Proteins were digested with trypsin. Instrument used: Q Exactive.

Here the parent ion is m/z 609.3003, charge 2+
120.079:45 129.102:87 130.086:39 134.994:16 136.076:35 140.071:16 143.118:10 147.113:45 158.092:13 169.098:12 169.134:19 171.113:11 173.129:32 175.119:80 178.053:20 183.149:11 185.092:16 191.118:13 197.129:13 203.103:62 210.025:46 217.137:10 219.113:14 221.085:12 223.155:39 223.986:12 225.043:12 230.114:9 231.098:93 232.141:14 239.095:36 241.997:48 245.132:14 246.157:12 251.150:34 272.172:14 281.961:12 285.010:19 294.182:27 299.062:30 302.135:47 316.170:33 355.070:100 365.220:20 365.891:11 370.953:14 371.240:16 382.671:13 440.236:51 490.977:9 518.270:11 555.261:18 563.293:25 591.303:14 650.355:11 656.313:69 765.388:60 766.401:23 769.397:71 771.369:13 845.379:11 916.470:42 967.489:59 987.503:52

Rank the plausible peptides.
TEAFLTDAHGR, firm

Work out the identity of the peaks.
{"175.119": "y1", "232.141": "y2", "440.236": "y4", "555.261": "y5", "656.313": "y6", "769.397": "y7", "916.470": "y8", "987.503": "y9", "231.098": "b2", "302.135": "b3", "158.092": "y1-NH3", "203.103": "a2", "120.079": "Imm-F"}

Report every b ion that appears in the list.
b2 and b3.